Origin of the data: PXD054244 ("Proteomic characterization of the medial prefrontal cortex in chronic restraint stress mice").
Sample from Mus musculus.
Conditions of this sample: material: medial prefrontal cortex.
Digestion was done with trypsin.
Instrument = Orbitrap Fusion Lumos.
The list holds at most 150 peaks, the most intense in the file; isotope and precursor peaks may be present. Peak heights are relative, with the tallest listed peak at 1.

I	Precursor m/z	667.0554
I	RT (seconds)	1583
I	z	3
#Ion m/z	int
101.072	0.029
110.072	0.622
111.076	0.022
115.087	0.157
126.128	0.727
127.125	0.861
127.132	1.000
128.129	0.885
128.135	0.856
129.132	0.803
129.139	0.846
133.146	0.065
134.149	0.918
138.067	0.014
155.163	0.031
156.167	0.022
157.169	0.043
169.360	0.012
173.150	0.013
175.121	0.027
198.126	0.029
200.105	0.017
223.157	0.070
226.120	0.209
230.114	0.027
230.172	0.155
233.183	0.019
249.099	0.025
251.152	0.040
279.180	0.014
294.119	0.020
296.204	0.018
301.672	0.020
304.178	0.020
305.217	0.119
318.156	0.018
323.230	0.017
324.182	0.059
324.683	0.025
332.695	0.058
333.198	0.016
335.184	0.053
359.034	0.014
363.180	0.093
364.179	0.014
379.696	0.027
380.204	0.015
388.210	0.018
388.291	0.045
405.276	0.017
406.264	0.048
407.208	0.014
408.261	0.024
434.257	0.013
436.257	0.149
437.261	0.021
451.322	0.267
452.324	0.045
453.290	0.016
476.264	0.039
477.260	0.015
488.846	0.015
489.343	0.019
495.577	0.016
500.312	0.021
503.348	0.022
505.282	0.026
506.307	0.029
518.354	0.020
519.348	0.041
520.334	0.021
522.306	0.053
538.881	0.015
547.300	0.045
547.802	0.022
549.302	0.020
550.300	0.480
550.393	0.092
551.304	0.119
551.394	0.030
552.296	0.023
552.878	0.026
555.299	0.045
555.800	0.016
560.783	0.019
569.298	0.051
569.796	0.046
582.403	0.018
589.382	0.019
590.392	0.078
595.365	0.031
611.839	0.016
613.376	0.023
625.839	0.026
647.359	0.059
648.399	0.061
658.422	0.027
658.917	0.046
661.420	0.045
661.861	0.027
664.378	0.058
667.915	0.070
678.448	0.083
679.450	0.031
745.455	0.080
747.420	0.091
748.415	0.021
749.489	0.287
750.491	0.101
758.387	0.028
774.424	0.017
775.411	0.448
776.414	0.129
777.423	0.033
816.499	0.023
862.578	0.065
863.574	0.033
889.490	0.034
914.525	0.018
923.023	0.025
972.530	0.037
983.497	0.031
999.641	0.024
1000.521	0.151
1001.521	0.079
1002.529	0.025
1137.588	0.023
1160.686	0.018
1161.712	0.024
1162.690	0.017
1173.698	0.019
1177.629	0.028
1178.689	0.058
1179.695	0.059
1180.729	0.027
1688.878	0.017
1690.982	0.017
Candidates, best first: {"(tmtpro)-MNPQPQHIAQVK(tmtpro)": "99%"}
Chemical formula: C76[13C]14H149N21[15N]4O23S | Calculated monoisotopic mass: 1998.1330 Da | Error: +5.7 ppm | Explained intensity: 82% | From protein: Mast/stem cell growth factor receptor Kit (Kit, P05532) | Taxon: Mus musculus | Precursor neutral mass: 1998.144 Da | Order not shown by the fragments: P5-Q6
Ion assignments:
451.322: y1
550.393: y2
678.448: y3
749.489: y4
862.578: y5
999.641: y6
500.312: y6^2
436.257: b1
550.300: b2
647.359: b3
775.411: b4
1000.521: b6
1137.588: b7
569.298: b7^2
625.839: b8^2
661.420: y3-NH3
758.387: b4-NH3
983.497: b6-NH3
560.783: b7-NH3^2
408.261: a1
522.306: a2
747.420: a4
972.530: a6
198.126: PQ-CO internal
200.105: AQ internal
223.157: HI-CO internal
226.120: PQ internal
251.152: HI internal
363.180: PQH internal
476.264: PQHI internal
547.300: PQHIA internal
101.072: immonium Q
110.072: immonium H
305.217: intact tag
126.128: reporter
127.125: reporter
127.132: reporter
128.129: reporter
128.135: reporter
129.132: reporter
129.139: reporter
133.146: reporter
134.149: reporter
111.076: immonium H 13C
437.261: b1 13C
452.324: y1 13C
551.304: b2 13C
551.394: y2 13C
569.796: b7^2 13C
679.450: y3 13C
750.491: y4 13C
776.414: b4 13C
777.423: b4 13C2
863.574: y5 13C
1001.521: b6 13C
1002.529: b6 13C2